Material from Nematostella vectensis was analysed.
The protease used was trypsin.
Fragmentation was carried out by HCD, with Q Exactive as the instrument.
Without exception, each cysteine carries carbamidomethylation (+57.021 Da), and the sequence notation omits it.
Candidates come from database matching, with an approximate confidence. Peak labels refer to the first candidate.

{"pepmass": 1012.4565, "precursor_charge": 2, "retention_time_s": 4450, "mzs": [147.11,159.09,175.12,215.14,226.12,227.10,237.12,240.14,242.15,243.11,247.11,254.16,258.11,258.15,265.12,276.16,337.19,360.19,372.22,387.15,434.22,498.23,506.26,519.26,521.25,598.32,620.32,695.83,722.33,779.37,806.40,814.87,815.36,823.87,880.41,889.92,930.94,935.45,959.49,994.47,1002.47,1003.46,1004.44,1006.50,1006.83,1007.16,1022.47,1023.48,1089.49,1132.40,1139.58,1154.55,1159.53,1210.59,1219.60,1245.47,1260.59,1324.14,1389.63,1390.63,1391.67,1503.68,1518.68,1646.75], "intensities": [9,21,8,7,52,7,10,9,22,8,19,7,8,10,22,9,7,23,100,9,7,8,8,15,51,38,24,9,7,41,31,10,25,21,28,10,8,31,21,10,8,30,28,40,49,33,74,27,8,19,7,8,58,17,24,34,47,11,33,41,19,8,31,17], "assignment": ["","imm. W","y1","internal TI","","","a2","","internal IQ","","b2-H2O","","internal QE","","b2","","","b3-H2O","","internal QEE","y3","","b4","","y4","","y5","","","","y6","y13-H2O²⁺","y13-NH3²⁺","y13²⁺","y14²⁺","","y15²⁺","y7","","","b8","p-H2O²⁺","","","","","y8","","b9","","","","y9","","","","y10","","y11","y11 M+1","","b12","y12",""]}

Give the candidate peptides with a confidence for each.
{"YTIQEETHSEWVSCVR": "probable, 90%"}

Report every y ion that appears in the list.
y1, y3, y4, y5, y6, y7, y8, y9, y10, y11, y12, y13, y14 and y15.